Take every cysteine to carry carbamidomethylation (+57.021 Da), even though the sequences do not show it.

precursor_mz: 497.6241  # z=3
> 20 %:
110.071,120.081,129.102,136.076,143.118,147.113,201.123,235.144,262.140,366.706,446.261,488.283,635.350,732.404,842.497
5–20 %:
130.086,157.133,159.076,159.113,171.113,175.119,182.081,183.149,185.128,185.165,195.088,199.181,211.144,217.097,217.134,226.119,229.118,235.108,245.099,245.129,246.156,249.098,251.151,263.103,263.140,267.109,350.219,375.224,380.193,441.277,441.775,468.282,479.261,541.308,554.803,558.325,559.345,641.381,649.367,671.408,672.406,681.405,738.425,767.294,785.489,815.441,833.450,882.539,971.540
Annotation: [(147.113, "y1 +K"), (262.140, "y2 +D"), (375.224, "y3 +I"), (446.261, "y4 +A"), (559.345, "y5 +L"), (842.497, "y8 +PSV"), (971.540, "y9 +E"), (554.803, "y10 2+ +H"), (171.113, "b2 +GI"), (649.367, "b6"), (833.450, "b8 +PS"), (129.102, "y1-H2O"), (130.086, "y1-NH3"), (641.381, "y6-NH3"), (815.441, "b8-H2O"), (143.118, "a2"), (350.219, "internal-VLH"), (380.193, "internal-LHE"), (468.282, "internal-PSVLA"), (479.261, "internal-VLHE"), (110.071, "imm. H")]
Peptide matches:
#1 GIVLHEPSVLAIDK, probability 99%
PTMs: none
Precursor error: +0.0 ppm
Share of listed intensity explained: 39%
Bonds covered: 10 of 13
Measured neutral mass: 1489.850 Da

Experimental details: Digestion protease: trypsin. Measured on Orbitrap Exploris 480 (HCD).